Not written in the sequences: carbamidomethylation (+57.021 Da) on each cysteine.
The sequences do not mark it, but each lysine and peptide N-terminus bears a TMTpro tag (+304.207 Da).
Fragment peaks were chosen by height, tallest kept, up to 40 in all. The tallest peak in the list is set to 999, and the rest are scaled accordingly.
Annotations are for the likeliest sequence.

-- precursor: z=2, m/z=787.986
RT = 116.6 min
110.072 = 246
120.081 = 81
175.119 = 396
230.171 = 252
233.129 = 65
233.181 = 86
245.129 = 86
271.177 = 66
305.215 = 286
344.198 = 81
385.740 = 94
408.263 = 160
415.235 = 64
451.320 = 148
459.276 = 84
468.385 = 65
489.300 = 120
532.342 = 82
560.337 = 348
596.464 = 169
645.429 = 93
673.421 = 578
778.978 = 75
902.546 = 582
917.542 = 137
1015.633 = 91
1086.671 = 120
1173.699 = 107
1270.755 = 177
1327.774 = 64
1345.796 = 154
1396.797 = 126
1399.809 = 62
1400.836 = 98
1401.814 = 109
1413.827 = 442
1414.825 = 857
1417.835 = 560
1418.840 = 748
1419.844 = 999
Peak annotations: 175.119: y1; 902.546: y8; 1015.633: y9; 1086.671: y10; 1173.699: y11; 489.300: b2; 560.337: b3; 673.421: b4; 917.542: b6; 271.177: y2-NH3; 532.342: a3; 645.429: a4; 778.978: parent-H2O²⁺; 344.198: PFV internal; 415.235: PFVA internal; 120.081: immonium F; 305.215: intact tag
ID: PSALPFVASLIR
Conf.: secure, 99%
PTMs: only the fixed ones | Share of listed intensity explained: 36% | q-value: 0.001 | Protein match: Transformation/transcription domain-associated protein (TRRAP, Q9Y4A5) | Measured neutral mass: 1573.957 Da | Order not fixed by the main ion series: P5-F6, V7-I11

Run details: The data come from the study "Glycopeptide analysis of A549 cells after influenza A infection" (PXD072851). Sample details: organism: Homo sapiens; influenza A virus; strain: A549; material: cells; fraction: F14. The enzyme used for digestion was trypsin. The peptide ions were fragmented by HCD.